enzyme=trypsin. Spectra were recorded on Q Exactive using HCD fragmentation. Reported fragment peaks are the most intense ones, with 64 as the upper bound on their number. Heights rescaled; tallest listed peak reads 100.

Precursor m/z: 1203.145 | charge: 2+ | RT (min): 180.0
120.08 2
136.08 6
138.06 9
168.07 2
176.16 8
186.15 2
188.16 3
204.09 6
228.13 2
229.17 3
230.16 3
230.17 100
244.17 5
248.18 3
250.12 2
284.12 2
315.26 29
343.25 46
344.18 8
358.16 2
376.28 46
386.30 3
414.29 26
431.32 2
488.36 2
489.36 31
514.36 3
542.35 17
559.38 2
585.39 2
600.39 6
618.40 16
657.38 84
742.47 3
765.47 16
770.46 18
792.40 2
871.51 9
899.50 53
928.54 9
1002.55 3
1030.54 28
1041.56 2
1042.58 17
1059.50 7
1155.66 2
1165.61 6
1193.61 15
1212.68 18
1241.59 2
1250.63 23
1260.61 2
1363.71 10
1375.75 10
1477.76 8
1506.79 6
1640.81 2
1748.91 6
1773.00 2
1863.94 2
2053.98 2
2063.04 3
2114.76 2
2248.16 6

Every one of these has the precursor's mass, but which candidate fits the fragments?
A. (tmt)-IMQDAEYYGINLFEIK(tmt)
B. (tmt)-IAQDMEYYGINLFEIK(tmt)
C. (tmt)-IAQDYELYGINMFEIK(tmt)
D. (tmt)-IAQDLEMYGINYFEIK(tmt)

D
b and y ions that find a matching peak: 7 for A, 12 for B, 12 for C and 25 for D.

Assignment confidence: 0.99
Ions assigned:
376.28	y1
489.36	y2
618.40	y3
765.47	y4
928.54	y5
1042.58	y6
1155.66	y7
1212.68	y8
1375.75	y9
1506.79	y10
1748.91	y12
1863.94	y13
2063.04	y15
343.25	b1
414.29	b2
542.35	b3
657.38	b4
770.46	b5
899.50	b6
1030.54	b7
1193.61	b8
1250.63	b9
1363.71	b10
1477.76	b11
1640.81	b12
600.39	y3-H2O
315.26	a1
386.30	a2
514.36	a3
742.47	a5
871.51	a6
1002.55	a7
1165.61	a8
228.13	int(IN)
358.16	int(DLE)
120.08	imm. F
136.08	imm. Y
230.17	cleaved tag